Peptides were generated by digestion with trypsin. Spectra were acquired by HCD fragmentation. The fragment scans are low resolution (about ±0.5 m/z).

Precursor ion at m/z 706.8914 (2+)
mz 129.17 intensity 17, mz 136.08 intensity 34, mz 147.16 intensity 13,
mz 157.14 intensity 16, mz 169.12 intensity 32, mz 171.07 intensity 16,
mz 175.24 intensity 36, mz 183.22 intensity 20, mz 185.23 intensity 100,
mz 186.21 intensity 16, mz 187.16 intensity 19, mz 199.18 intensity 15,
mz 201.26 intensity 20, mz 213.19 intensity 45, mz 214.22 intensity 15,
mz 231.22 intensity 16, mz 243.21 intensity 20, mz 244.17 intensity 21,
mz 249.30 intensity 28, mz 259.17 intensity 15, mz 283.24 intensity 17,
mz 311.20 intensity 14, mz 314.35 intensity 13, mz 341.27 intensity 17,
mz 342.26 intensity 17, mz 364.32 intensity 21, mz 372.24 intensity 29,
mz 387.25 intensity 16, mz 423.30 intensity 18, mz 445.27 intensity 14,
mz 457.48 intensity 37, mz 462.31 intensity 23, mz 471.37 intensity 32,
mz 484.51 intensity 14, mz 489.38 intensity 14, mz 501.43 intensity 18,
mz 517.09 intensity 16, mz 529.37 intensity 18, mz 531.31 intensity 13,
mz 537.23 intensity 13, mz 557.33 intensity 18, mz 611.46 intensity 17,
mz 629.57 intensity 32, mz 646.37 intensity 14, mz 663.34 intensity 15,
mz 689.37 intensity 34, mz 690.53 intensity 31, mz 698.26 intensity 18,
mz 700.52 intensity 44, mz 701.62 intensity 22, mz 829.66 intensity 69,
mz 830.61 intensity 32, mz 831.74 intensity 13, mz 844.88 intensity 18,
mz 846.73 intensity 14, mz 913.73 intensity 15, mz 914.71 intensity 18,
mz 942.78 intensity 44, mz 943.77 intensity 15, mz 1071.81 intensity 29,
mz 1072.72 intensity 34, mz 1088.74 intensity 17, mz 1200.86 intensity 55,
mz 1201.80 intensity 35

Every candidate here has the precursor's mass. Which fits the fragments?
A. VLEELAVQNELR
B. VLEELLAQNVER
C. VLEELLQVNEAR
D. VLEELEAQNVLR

VLEELEAQNVLR, choice D.

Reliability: near certain, 99%
Peak labels:
m/z 175.24: y1
m/z 387.25: y3
m/z 501.43: y4
m/z 629.57: y5
m/z 700.52: y6
m/z 829.66: y7
m/z 942.78: y8
m/z 1071.81: y9
m/z 1200.86: y10
m/z 213.19: b2
m/z 342.26: b3
m/z 471.37: b4
m/z 484.51: y4-NH3
m/z 611.46: y5-H2O
m/z 185.23: a2
m/z 314.35: a3
m/z 698.26: parent-H2O++
m/z 701.62: y6 13C
m/z 830.61: y7 13C
m/z 943.77: y8 13C
m/z 1201.80: y10 13C